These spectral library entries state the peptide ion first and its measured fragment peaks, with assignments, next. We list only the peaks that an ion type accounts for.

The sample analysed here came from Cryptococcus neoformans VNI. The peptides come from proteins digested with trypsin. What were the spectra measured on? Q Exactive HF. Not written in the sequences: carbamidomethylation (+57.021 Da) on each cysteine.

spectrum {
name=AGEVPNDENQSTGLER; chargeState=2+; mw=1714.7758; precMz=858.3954
mz        I(rel)    Annotation
-----------------------------
70.066    28        P immonium
72.082    28        V immonium
102.056   20        E immonium
129.066   152       b2
175.119   79        y1
187.071   18        internal-GE
201.124   31        internal-EV-28
212.103   32        internal-PN
229.119   111       internal-EV
258.109   999       b3
286.140   50        internal-GEV
304.162   65        y2
311.171   37        internal-VPN
327.130   51        internal-PND
329.182   420       a4
357.177   539       b4
454.230   27        b5
456.174   29        internal-PNDE
474.267   72        y4
570.217   16        internal-PNDEN
575.315   31        y5
662.347   60        y6
671.796   19        y12-17^2
680.311   393       y12^2
729.845   53        y13^2
}
Posterior probability: 99%

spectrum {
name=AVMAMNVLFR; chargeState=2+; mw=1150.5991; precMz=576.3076
mz        I(rel)    Annotation
-----------------------------
72.081    288       V immonium
86.097    394       L/I immonium
104.053   589       M immonium
120.081   30        F immonium
143.118   999       a2
171.113   779       b2
175.090   164       internal-MA-28
175.119   116       y1
203.085   202       internal-MA
302.153   253       b3
322.187   158       y2
334.125   36        internal-MAM
345.195   42        a4
373.191   120       b4
435.272   182       y3
448.169   34        internal-MAMN
491.255   36        y8^2
534.341   88        y4
648.383   232       y5
779.424   205       y6
850.461   152       y7
981.501   39        y8
}
Posterior probability: 99%

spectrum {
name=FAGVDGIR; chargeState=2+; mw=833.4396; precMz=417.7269
mz        I(rel)    Annotation
-----------------------------
72.081    138       V immonium
86.097    195       L/I immonium
120.081   999       F immonium
175.119   58        y1
191.118   560       a2
219.113   333       b2
276.134   142       b3
288.203   26        y2
345.224   160       y3
460.251   300       y4
559.320   64        y5
616.341   497       y6
687.378   153       y7
}
Posterior probability: 99%